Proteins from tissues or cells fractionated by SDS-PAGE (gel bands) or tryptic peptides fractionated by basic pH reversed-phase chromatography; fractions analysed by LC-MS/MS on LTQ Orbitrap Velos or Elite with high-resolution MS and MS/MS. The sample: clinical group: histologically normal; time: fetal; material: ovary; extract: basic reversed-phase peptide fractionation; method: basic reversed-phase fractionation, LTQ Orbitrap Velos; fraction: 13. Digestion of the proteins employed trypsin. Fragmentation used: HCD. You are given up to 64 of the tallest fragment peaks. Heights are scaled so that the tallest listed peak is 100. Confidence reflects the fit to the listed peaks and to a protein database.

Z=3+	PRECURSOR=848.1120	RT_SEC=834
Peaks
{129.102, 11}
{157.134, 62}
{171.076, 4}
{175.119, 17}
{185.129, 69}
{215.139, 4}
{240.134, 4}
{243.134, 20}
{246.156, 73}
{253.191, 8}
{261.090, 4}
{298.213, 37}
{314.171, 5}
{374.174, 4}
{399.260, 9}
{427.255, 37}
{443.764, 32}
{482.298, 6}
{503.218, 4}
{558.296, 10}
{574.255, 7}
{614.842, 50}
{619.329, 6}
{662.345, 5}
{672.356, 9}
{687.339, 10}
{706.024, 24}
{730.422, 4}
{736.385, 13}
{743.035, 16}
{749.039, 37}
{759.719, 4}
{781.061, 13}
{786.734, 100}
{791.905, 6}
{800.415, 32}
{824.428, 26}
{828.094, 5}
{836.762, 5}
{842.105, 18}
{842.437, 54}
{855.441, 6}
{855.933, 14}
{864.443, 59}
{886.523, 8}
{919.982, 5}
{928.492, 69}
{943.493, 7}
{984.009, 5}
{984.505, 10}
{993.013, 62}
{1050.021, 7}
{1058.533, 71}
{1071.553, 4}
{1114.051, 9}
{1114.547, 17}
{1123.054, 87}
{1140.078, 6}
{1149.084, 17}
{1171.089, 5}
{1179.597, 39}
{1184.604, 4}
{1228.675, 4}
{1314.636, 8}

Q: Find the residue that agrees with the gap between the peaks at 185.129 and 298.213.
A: That is a gap of 113.084, so it matches leucine or isoleucine (L/I) (residue mass 113.084).

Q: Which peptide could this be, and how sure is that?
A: {"ALIEMEKQQQDQVDRNIKEAR": "99%"}

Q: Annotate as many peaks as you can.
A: 175.119 [y1]; 246.156 [y2]; 730.422 [y6]; 886.523 [y7]; 443.764 [y7++]; 1228.675 [y10]; 614.842 [y10++]; 672.356 [y11++]; 736.385 [y12++]; 800.415 [y13++]; 864.443 [y14++]; 928.492 [y15++]; 993.013 [y16++]; 1058.533 [y17++]; 1123.054 [y18++]; 749.039 [y18+++]; 1179.597 [y19++]; 786.734 [y19+++]; 824.428 [y20+++]; 185.129 [b2]; 298.213 [b3]; 427.255 [b4]; 558.296 [b5]; 687.339 [b6]; 943.493 [b8]; 1071.553 [b9]; 1314.636 [b11]; 1149.084 [b19++]; 1184.604 [b20++]; 791.905 [y13-NH3++]; 855.441 [y14-H2O++]; 855.933 [y14-NH3++]; 919.982 [y15-NH3++]; 984.009 [y16-H2O++]; 1050.021 [y17-NH3++]; 1114.051 [y18-H2O++]; 1114.547 [y18-NH3++]; 1171.089 [y19-NH3++]; 1140.078 [b19-H2O++]; 157.134 [a2]; 399.260 [a4]; 842.105 [parent-H2O+++]; 842.437 [parent-NH3+++]; 215.139 [internal IE-CO]; 243.134 [internal IE]; 261.090 [internal EM]; 374.174 [internal IEM]; 503.218 [internal IEME]; 984.505 [y16-H2O++ isotope]